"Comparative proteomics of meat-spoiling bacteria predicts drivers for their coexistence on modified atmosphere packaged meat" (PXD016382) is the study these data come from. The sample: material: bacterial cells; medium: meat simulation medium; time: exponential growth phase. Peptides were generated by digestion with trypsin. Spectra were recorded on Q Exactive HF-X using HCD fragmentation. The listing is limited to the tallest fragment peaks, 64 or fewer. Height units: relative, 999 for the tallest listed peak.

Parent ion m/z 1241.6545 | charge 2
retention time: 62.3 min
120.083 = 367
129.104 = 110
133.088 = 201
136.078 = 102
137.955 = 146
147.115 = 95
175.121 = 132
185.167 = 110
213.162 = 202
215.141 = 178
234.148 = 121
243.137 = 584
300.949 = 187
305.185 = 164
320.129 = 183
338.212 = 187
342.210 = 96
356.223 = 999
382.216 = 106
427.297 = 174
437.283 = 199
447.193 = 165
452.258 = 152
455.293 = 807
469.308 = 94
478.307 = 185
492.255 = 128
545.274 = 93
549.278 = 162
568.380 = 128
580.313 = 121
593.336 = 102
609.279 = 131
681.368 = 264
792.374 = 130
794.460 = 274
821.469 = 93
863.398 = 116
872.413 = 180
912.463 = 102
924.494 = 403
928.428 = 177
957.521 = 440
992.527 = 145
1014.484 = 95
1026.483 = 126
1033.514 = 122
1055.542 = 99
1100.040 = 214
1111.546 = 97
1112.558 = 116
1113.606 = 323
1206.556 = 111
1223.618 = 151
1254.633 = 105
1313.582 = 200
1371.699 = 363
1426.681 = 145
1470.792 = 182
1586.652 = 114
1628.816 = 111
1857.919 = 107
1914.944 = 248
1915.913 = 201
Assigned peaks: y1 +K at 147.115 | y2 +S at 234.148 | y3 +A at 305.185 | y4 +F at 452.258 | y5 +Q at 580.313 | y6 +T at 681.368 | y7 +L at 794.460 | y8 +Y at 957.521 | y10 +GV at 1113.606 | y12 +EE at 1371.699 | y13 +V at 1470.792 | y15 +SA at 1628.816 | y18 +GGD at 1857.919 | y19 +G at 1914.944 | b2 +EL at 243.137 | b3 +I at 356.223 | b4 +V at 455.293 | b5 +I at 568.380 | y1-H2O at 129.104 | y21-NH3++ at 1055.542 | b3-H2O at 338.212 | b4-H2O at 437.283 | a2 at 215.141 | a4 at 427.297 | int IV-CO at 185.167 | int IV at 213.162 | imm. F at 120.083 | imm. Y at 136.078
Best match: ELIVIGGGDSAVEEGVYLTQFASK (0.99)
Modified residues: none; Precursor mass error: +12.3 ppm; Explained intensity: 58%; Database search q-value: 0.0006; Protein: Thioredoxin reductase (trxB, A0AAW9K8Y7); Protein positions: 148-171; Protein's organism: Carnobacterium maltaromaticum; Observed mass: 2481.294 Da